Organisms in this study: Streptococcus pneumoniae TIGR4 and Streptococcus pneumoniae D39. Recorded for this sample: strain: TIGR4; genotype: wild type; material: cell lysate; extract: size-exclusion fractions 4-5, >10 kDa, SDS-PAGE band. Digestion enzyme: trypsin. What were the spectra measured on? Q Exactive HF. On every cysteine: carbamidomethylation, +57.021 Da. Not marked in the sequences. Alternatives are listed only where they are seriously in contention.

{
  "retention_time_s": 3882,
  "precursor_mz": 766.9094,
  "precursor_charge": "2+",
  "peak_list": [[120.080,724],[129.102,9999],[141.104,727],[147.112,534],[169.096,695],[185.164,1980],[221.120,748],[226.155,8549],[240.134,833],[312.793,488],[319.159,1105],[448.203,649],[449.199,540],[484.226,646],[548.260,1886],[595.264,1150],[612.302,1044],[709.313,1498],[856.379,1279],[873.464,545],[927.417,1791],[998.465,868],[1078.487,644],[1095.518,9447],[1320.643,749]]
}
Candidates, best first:
#1 VLPKPAAFNFEGDK (firm)
Modifications: none
Elemental formula: C72H109N17O20
Theoretical neutral mass: 1531.8035 Da
Share of listed intensity explained: 92%
Bond coverage: 11 of 13
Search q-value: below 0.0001
Order taken from the database: V1-L2, G12-D13
Peak labels:
120.080  imm(F)
129.102  y1-H2O
147.112  y1
169.096  int PA
185.164  a2
226.155  int PK
240.134  int PAA
319.159  y3
448.203  y4
548.260  y10++
595.264  y5
612.302  y11++
709.313  y6
856.379  y7
927.417  y8
998.465  y9
1078.487  y10-NH3
1095.518  y10
1320.643  y12